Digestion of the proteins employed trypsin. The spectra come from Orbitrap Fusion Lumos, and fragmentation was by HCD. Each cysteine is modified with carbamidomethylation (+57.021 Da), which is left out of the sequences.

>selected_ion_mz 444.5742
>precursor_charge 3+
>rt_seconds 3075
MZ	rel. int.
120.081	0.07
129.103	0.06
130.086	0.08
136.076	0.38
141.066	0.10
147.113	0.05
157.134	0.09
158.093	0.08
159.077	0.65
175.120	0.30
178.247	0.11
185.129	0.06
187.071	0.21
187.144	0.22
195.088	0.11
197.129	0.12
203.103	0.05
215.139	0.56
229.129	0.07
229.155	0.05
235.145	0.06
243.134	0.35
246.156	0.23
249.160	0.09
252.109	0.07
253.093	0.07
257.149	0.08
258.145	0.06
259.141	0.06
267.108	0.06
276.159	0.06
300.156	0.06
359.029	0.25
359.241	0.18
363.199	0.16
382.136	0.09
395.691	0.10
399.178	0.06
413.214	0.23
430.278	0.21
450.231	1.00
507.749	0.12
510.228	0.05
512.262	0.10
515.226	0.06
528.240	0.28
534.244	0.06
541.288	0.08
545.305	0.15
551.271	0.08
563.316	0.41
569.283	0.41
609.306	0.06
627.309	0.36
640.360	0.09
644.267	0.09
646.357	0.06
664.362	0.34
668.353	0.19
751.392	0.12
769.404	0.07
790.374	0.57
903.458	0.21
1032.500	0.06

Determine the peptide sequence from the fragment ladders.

Precursor neutral mass is 1330.701 Da (m/z 444.5742, charge state 3+).

The y series goes from the C-terminus, and its starting value is water plus a proton (19.018):
y1 175.120: +156.102 = R
y3 363.199: +188.079 = a gap that could be G + M, or S + T
y4 450.231: +87.032 = S
y5 563.316: +113.085 = L/I
y6 664.362: +101.046 = T
Between the last y ion and the whole peptide (MH+): 667.35 = a stretch that the mass alone does not identify

Series: b; read from: N-terminus; start: a proton (1.007):
b2 195.088: +194.081 = a gap that could be G + H
b3 252.109: +57.021 = G
b4 399.178: +147.069 = F
b5 512.262: +113.084 = L/I
b6 569.283: +57.021 = G
b7 668.353: +99.070 = V
b8 769.404: +101.051 = T

Partial sequence: [194.081 Da]GFLGVTLS[188.079 Da]R. Any L could be I.

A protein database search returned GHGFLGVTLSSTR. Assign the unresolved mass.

Gap 194.081 -> GH (194.080)
Gap 188.079 -> ST (188.080)
Its calculated mass is 1330.699 Da, and the precursor gives 1330.701.

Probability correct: 0.99
Labelled peaks: y4 (450.231), b6 (569.283), y5 (563.316), y6 (664.362), y1 (175.120), b7 (668.353), y3 (363.199), y5-H2O (545.305), b8-H2O (751.392), b2 (195.088), b5 (512.262), a7 (640.360), y1-NH3 (158.093), a6 (541.288), b6-H2O (551.271), b8 (769.404), b3 (252.109), F immonium (120.081), y2-NH3 (259.141), y6-H2O (646.357), b4 (399.178), internal-GVT (258.145)